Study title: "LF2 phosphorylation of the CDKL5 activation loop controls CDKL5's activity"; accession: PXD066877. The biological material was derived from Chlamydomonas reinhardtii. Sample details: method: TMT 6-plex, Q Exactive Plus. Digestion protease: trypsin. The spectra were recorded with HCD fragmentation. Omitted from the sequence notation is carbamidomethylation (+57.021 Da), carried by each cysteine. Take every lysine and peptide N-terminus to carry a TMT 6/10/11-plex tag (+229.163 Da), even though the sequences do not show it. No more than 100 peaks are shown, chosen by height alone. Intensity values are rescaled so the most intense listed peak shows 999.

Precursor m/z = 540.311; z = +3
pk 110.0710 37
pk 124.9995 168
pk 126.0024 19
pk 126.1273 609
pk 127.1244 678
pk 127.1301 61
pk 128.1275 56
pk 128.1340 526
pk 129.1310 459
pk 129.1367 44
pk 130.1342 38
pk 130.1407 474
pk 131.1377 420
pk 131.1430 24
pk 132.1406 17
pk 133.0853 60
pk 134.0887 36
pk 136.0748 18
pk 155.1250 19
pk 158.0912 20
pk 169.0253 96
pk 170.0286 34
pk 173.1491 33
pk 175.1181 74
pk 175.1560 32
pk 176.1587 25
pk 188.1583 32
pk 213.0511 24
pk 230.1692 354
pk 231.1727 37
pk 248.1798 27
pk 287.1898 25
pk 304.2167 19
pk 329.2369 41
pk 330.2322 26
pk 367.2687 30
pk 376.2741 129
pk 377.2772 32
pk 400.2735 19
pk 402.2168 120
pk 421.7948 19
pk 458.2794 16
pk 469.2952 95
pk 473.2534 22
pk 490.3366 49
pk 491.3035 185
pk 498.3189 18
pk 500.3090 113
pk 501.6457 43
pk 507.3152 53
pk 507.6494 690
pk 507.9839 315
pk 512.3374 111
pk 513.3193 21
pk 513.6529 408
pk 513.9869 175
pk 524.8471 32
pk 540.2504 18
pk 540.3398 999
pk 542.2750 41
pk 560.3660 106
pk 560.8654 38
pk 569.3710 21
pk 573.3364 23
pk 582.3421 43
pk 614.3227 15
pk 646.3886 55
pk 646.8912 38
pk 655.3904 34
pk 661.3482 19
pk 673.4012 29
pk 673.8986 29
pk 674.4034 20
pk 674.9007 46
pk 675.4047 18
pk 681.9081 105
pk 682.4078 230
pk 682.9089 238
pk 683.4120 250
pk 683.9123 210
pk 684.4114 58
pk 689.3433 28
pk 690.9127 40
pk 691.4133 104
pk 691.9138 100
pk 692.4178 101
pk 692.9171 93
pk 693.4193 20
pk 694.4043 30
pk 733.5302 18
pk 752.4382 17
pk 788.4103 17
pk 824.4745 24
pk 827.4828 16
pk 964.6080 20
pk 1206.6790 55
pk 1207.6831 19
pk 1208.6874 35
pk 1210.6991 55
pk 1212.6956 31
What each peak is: y1 +K (376.2741), y2 +K (733.5302), y2^2 (367.2687), y4^2 +FV (490.3366), b1 +G (287.1898), b2 +D (402.2168), b3 +A (473.2534), y5-H3PO4^2 (524.8471), y6-H3PO4^2 (560.3660), b4-H3PO4 (542.2750), b5-H3PO4 (689.3433), b6-H3PO4 (788.4103), b7-H3PO4^2 (573.3364), precursor-H3PO4^3 (507.6494), whole tag (230.1692), reporter ion (126.1273), reporter ion (127.1244), reporter ion (127.1301), reporter ion (128.1275), reporter ion (128.1340), reporter ion (129.1310), reporter ion (129.1367), reporter ion (130.1342), reporter ion (130.1407), reporter ion (131.1377), reporter ion (131.1430), reporter ion 13C (132.1406), whole tag 13C (231.1727), y1 13C (377.2772), precursor-H3PO4^3 13C (507.9839), y6-H3PO4^2 13C (560.8654)
Candidate: GDAS(+79.97)FVKK
Assignment confidence: near certain
Runners-up: none in contention
PTMs: phosphorylation on S4; Formula: C62[13C]12H123N13[15N]3O21P; Calculated mass: 1617.9100 Da; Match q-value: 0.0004; Observed mass: 1617.911 Da; Residues whose order the peaks leave open: F5-V6